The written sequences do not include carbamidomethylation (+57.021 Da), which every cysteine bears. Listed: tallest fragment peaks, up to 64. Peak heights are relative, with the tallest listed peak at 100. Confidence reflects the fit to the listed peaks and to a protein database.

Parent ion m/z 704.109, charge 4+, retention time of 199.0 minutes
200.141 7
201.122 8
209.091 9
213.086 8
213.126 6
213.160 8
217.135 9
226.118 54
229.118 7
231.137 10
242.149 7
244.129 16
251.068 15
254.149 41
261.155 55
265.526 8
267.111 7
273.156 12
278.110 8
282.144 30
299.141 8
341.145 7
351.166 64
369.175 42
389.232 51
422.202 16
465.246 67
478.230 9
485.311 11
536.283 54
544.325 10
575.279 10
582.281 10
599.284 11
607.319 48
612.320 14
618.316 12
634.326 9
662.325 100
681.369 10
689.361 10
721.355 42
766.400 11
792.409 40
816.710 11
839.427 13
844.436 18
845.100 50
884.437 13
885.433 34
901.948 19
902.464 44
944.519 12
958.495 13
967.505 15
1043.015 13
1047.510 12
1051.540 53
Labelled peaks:
- 261.155: y2 +NK
- 465.246: y4 +GF
- 536.283: y5 +A
- 607.319: y6 +A
- 721.355: y7 +N
- 844.436: y14^2
- 901.948: y15^2 +D
- 958.495: y16^2 +L
- 1051.540: y17^2 +W
- 282.144: b3 +(-17.03)-QAV
- 369.175: b4 +S
- 244.129: y2-NH3
- 1043.015: y17-NH3^2
- 351.166: b4-H2O
- 422.202: b5-H2O
- 254.149: a3
- 201.122: internal-LD-CO
- 229.118: internal-LD
- 273.156: internal-SGK
First choice: (-17.03)-QAVSASGKWLDGIRKWYYNAAGFNK
Confidence: high, 99%
Formula: C131H189N35O35 | Calculated mass: 2812.4085 Da | Explained intensity: 47% | Species: Homo sapiens | Residues whose order the peaks leave open: Q1-V3, A5-K8, G12-Y18, G22-F23, N24-K25

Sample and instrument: Species: Homo sapiens. Sample details: material: colon mucosa biopsy; clinical group: rheumatoid arthritis, gastrointestinal healthy; method: label-free LC-MS/MS, Q Exactive Plus, positive DDA. Cleavage enzyme: trypsin. Spectra were acquired by HCD fragmentation.